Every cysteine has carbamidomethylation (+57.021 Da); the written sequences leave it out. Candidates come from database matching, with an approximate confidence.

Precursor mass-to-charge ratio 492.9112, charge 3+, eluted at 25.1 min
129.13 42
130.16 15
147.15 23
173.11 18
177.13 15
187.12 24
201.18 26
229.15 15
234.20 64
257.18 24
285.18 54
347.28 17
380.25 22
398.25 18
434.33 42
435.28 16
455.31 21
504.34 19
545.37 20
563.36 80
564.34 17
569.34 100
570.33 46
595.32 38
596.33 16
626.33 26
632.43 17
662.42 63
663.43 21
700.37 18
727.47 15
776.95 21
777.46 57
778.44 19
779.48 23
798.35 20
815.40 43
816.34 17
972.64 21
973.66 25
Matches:
1) HFLGNMDVESISK, confident, 99%
Formula: C64H101N17O21S; Monoisotopic mass: 1475.7079 Da; Explained intensity: 72%; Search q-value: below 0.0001; Protein: Geranylgeranyl reductase (Nmar_1514, A9A4V6); Location: 398-410; Observed mass: 1475.712 Da; Stretches of unproven order: H1-F2
Fragment matches:
y(1)-H2O 129.13
y(1) 147.15
y(2) 234.20
a(2) 257.18
b(2) 285.18
y(3) 347.28
b(3)-H2O or y(7)-H2O++ 380.25
b(3) 398.25
y(4) 434.33
y(4) isotope 435.28
b(4) 455.31
y(5)-H2O 545.37
y(5) 563.36
y(5) isotope 564.34
b(5) 569.34
b(5) isotope 570.33
y(6) 662.42
y(6) isotope 663.43
b(6) 700.37
y(7) 777.46
y(7) isotope 778.44
b(7)-NH3 798.35
b(7) 815.40
b(7) isotope 816.34

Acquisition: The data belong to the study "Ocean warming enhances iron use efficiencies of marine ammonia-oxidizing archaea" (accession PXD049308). The biological material was derived from Nitrosopumilus maritimus SCM1. Sample details: strain: SCM1; material: whole cells; medium: trace metal clean medium with 1 mM ammonia. For digestion, trypsin was used. The experiment used Orbitrap Fusion as its mass spectrometer. MS2 resolution: low (0.5 m/z tolerance).